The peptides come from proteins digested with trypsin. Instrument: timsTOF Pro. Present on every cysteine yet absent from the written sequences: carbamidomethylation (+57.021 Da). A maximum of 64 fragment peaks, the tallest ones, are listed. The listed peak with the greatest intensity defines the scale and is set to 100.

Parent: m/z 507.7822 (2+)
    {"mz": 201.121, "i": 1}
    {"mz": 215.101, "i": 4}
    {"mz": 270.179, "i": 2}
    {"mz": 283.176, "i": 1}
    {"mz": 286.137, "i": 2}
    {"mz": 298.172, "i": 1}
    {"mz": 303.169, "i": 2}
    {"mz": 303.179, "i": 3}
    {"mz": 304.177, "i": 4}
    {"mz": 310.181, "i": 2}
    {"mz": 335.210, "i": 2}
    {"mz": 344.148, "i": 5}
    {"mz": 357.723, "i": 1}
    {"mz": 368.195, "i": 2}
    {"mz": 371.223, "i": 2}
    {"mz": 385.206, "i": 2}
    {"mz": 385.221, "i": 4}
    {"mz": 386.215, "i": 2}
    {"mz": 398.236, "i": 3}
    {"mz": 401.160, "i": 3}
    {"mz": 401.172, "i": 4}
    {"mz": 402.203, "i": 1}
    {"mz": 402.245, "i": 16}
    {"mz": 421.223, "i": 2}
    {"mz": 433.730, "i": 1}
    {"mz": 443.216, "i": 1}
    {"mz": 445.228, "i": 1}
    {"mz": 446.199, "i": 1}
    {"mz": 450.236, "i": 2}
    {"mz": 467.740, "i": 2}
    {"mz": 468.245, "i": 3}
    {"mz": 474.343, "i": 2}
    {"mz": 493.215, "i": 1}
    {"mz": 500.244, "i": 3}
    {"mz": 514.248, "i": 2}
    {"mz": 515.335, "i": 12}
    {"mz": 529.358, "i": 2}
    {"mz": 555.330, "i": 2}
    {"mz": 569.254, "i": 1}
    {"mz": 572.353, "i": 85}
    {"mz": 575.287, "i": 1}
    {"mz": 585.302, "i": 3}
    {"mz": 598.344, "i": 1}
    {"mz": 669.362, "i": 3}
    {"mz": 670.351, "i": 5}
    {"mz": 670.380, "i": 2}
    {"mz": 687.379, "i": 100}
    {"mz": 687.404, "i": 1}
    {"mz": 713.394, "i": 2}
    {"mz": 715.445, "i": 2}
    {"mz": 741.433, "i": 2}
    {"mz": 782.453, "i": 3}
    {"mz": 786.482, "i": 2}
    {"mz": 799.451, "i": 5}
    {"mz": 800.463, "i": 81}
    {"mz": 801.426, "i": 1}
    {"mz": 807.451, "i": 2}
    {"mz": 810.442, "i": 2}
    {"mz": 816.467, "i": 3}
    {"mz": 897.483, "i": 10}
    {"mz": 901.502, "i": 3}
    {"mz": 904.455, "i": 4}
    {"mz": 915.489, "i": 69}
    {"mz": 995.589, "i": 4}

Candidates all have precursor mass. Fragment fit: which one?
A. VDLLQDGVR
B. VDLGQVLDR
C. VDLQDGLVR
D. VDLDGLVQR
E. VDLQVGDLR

D - VDLDGLVQR. Series b and y, matched ions: 4 for A, 5 for B, 4 for C, 10 for D and 4 for E.

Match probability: 0.99
Peaks accounted for: y2 (303.179); y3 (402.245); y4 (515.335); y5 (572.353); y6 (687.379); y7 (800.463); y8 (915.489); b2 (215.101); b4 (443.216); b5 (500.244); y3-NH3 (385.221); y5-NH3 (555.330); y6-H2O (669.362); y6-NH3 (670.351); y7-H2O (782.453); y8-H2O (897.483); b3-H2O (310.181); DLD internal (344.148); DGLV internal (385.206)